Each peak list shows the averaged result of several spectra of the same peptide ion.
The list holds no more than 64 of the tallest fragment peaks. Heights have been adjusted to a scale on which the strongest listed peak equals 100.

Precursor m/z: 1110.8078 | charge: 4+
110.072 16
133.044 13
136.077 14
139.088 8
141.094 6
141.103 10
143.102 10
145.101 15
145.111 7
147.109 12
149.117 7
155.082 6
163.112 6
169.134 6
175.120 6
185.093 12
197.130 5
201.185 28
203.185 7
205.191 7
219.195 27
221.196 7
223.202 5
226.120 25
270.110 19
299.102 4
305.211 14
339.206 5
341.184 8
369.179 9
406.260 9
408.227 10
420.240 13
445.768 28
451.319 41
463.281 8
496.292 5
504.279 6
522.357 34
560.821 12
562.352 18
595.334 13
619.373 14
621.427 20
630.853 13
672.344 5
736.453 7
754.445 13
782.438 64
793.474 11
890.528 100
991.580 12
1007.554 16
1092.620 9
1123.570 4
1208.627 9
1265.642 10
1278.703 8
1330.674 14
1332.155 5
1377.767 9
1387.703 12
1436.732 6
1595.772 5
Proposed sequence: (itraq8)-TGVGYPQLSAVIEC(cam)ADAAHGLGGMIVSDGGC(cam)TTPGDVAK(itraq8) - high
Monoisotopic mass: 4439.2021 Da | From protein: GMP reductase (guaC, P60560) | Position in protein: 192-230 | Protein's organism: Escherichia coli
Peak identities: y6 (890.528) | b5 (782.438) | y1 (451.319) | y2 (522.357) | y6(2+) (445.768) | int(PQ) (226.120) | y3 (621.427) | int(PGD) (270.110) | b3 (562.352) | imm(H) (110.072) | b7 (1007.554) | b4 (619.373) | cleaved tag (305.211) | b24(2+) (1330.674) | imm(Y) (136.077) | imm(C(cam)) (133.044) | a5 (754.445) | y7 (991.580) | y5 (793.474) | y8 (1092.620) | b11 (1377.767) | int(PGDV) (369.179) | b1 (406.260) | b2 (463.281) | b10 (1278.703) | y4 (736.453) | int(PG) (155.082) | b26(2+) (1436.732) | y7(2+) (496.292) | int(PQL) (339.206)

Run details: Source organism: Escherichia coli. How were the ions fragmented? By HCD.